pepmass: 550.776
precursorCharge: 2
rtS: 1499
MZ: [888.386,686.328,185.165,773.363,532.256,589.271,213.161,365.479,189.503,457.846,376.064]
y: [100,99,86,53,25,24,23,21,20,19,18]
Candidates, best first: {"VLDSPGPC[Carbamidomethyl]AGK": "high, 99%"}
PTMs: carbamidomethylation on C8 | Molecular formula: C46H77N13O16S | Theoretical neutral mass: 1099.5332 Da | Bond coverage: 5 of 10 | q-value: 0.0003 | Neutral mass: 1099.537 Da | Order not shown by the fragments: V1-L2, P7-K11
Fragment assignments: a2 = 185.17, b2 = 213.16, y5 = 532.26, y6 = 589.27, y7 = 686.33, y8 = 773.36, y9 = 888.39

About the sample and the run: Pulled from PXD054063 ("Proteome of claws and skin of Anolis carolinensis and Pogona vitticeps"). Species in the dataset: Anolis carolinensis and Pogona vitticeps. Sample details: material: back skin. The digesting enzyme was trypsin. Run on Orbitrap Exploris 480, fragmented with HCD.